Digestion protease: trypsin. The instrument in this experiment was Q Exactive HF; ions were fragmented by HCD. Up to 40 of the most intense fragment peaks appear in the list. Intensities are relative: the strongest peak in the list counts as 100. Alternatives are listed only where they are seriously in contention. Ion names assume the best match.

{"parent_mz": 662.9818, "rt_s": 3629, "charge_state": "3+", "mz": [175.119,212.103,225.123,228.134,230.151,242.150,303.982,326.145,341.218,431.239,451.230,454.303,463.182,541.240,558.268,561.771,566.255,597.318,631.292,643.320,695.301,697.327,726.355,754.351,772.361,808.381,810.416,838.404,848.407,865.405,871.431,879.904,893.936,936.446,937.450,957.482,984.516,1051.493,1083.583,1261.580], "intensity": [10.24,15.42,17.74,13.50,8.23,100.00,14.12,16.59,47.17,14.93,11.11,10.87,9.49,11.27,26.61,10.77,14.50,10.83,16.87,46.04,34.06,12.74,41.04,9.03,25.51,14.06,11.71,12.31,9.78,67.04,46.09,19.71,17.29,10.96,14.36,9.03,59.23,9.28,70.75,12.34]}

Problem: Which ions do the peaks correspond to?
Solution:
m/z 175.119: y(1) +R
m/z 451.230: y(3) +FE
m/z 566.255: y(4) +D
m/z 695.301: y(5) +E
m/z 808.381: y(6) +L
m/z 865.405: y(7) +G
m/z 936.446: y(8) +A
m/z 1261.580: y(11) +PNN
m/z 631.292: y(11)(2+)
m/z 772.361: y(14)(2+) +NPA
m/z 558.268: b(4)
m/z 726.355: b(6) +PA
m/z 937.450: b(8) +PN
m/z 1051.493: b(9) +N
m/z 561.771: b(10)(2+) +A
m/z 541.240: b(4)-17
m/z 242.150: AGL internal
m/z 326.145: PNN internal

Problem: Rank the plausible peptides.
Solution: KWENPAPNNAGLEDFER
Assignment confidence: 99%

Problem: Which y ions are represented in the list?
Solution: y1, y3, y4, y5, y6, y7, y8, y11 and y14.

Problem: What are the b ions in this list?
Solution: b4, b6, b8, b9 and b10.

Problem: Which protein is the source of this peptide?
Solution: cAMP-dependent protein kinase catalytic subunit beta (PRKACB, P05131), residues 30 to 46.